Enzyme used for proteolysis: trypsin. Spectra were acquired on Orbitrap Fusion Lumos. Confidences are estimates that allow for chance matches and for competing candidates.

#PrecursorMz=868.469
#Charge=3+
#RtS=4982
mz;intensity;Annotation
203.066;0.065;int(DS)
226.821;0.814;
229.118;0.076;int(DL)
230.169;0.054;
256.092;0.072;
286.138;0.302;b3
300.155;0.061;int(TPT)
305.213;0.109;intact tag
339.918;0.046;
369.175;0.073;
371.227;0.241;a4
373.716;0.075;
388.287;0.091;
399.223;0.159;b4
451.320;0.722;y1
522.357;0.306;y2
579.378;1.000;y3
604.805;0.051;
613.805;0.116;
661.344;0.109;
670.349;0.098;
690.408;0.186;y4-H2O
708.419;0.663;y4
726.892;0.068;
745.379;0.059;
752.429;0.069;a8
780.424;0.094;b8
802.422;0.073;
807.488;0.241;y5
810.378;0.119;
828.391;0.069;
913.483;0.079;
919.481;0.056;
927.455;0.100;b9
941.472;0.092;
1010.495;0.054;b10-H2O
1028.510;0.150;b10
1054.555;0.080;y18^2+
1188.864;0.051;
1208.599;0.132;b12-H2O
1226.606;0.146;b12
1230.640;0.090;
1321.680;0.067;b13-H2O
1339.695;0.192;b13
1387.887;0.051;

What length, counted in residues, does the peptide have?
A total of 23 residues.

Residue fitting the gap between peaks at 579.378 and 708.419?
A gap of 129.041 fits glutamate (E), residue mass 129.043.

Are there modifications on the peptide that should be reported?
Yes, the peptide carries oxidation on M9 and a TMTpro tag on K23.

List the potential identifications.
LGDLPGNLM(ox)TPTILADSAVEGAK(tmtpro)
Match probability: 95%
Could also be: n/a

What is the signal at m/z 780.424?
m/z 780.424 is due to b8, that is, the first 8 residues (LGDLPGNL), charge 1+.

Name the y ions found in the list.
y1, y2, y3, y4, y5 and y18.

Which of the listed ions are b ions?
b3, b4, b8, b9, b10, b12 and b13.